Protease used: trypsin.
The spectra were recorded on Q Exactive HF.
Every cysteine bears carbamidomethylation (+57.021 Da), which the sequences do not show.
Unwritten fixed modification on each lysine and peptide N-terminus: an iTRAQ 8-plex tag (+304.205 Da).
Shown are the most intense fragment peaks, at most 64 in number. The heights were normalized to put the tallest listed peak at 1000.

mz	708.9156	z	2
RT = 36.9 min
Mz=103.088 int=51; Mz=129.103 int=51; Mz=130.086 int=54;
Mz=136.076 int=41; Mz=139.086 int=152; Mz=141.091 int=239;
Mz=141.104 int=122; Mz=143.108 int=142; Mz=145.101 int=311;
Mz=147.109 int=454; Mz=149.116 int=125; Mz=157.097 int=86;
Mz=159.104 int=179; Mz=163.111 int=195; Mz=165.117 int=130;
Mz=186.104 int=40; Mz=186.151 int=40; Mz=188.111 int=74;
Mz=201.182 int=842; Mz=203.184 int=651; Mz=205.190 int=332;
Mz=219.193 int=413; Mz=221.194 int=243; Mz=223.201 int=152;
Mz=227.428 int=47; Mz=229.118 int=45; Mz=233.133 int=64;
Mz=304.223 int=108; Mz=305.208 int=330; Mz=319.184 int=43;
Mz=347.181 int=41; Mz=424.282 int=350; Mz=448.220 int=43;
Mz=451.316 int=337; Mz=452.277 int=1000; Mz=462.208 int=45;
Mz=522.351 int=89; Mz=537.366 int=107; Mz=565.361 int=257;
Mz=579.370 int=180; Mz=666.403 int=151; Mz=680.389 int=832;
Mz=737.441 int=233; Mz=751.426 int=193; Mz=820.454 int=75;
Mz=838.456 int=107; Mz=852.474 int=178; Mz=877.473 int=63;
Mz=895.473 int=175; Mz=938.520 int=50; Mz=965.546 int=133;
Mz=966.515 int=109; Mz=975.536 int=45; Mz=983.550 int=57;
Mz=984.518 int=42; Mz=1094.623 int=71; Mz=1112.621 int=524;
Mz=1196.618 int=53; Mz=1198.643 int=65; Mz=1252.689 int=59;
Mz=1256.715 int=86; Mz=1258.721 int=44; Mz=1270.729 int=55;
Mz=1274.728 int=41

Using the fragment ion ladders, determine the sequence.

The precursor sits at m/z 708.9156 with charge 2+, so the neutral mass is 1415.817 Da.

From a start of water plus a proton (19.018), the y ions read from the C-terminal end:
y1 451.316: +432.298 = K(+304.21)
y2 522.351: +71.035 = A
y3 579.370: +57.019 = G
y4 666.403: +87.033 = S
y5 737.441: +71.038 = A
y6 852.474: +115.033 = D
y7 965.546: +113.072 = L/I
Last y -> MH+ (whole peptide): 451.28 = F with the terminal +304.21

b series | from N-terminus | start H+ (1.007):
b1 452.277: +451.270 = F with the terminal +304.21
b2 565.361: +113.084 = L/I
b3 680.389: +115.028 = D
b4 751.426: +71.037 = A
b5 838.456: +87.030 = S
b6 895.473: +57.017 = G
b7 966.515: +71.042 = A
Gap between the last b ion and the whole peptide (MH+, less water): 432.30 = K(+304.21)

The spectrum is assigned to FLDASGAK, calculated mass 1415.823 Da. Caveat: nothing in these steps tells L from I.

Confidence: 99%
Matched peaks:
305.208,tag ion
424.282,a1
451.316,y1
452.277,b1
522.351,y2
537.366,a2
565.361,b2
579.370,y3
666.403,y4
680.389,b3
737.441,y5
751.426,b4
820.454,b5-H2O
838.456,b5
852.474,y6
877.473,b6-H2O
895.473,b6
938.520,a7
965.546,y7
966.515,b7